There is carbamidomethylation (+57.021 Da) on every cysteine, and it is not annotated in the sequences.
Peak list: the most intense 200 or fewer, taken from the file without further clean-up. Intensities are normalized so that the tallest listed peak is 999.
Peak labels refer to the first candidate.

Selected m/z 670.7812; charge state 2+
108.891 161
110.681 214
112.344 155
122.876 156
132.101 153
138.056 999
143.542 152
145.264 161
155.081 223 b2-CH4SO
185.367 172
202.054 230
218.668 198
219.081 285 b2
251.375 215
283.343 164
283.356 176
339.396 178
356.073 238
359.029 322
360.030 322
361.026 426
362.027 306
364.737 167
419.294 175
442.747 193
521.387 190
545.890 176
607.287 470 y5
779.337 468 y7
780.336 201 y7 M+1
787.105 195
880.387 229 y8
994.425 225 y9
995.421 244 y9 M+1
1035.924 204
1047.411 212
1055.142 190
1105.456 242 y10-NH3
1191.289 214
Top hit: AM(+15.99)QNTGDMETAR
How sure: 90%
Other possibilities: none close
Mods: oxidation on M2
Formula: C50H85N17O22S2
Bond coverage: 5 of 11
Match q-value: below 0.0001
Protein: Junction plakoglobin a (jupa, A0A8C4IMN9)
Measured neutral mass: 1339.548 Da
Order not shown by the fragments: A1-M2, G6-D7, M8-R12

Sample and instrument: Sample species: Dicentrarchus labrax. Experimental condition: material: liver; time: 85 days of feeding. Peptides were generated by digestion with trypsin. Instrument | Q Exactive.